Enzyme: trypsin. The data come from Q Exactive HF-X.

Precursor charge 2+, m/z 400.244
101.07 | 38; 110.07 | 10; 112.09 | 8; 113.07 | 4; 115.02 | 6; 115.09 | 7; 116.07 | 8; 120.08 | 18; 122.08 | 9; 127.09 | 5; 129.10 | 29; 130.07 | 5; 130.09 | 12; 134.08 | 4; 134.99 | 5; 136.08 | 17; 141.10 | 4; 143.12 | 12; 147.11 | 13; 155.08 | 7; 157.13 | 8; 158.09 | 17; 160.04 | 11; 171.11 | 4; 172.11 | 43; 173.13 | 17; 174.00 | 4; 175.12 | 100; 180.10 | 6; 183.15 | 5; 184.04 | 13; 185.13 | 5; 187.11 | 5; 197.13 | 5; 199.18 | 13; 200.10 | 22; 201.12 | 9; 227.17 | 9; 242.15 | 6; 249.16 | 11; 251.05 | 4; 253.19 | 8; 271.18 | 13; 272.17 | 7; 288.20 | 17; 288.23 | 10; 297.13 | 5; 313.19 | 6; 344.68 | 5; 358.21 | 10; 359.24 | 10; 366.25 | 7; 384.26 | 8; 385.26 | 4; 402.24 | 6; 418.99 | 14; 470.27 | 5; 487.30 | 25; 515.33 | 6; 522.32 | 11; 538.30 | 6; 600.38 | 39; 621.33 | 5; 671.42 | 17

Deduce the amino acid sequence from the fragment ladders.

The precursor at m/z 400.244, charge 2+, has a neutral mass of 798.473 Da.

The y-ion series, read from the C-terminus, with a start of 19.018 (water plus a proton):
y1 175.12: +156.10 = R
y2 288.20: +113.08 = L/I
y3 359.24: +71.04 = A
y4 487.30: +128.06 = Q
y5 600.38: +113.08 = L/I
y6 671.42: +71.04 = A
How far from the last y ion to MH+? 128.06 = A with the terminal +57.02

b ladder from the N-terminus, baseline proton = 1.007:
b2 200.10: +199.09 = a gap that could be A + Q
b3 313.19: +113.09 = L/I

The matching sequence is (+57.02)-AAIQALR, which has a calculated mass of 798.471 Da. Caveat: nothing in these steps tells L from I.

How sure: 0.90
Fragment matches: a1 101.07, R-NH3 immonium 112.09, int. AI-CO 157.13, y1-NH3 158.09, a2 172.11, y1 175.12, int. AI 185.13, b2 200.10, int. IQ 242.15, y2-NH3 271.18, y2 288.20, b3 313.19, y3 359.24, y4-NH3 470.27, y4 487.30, y5 600.38, y6 671.42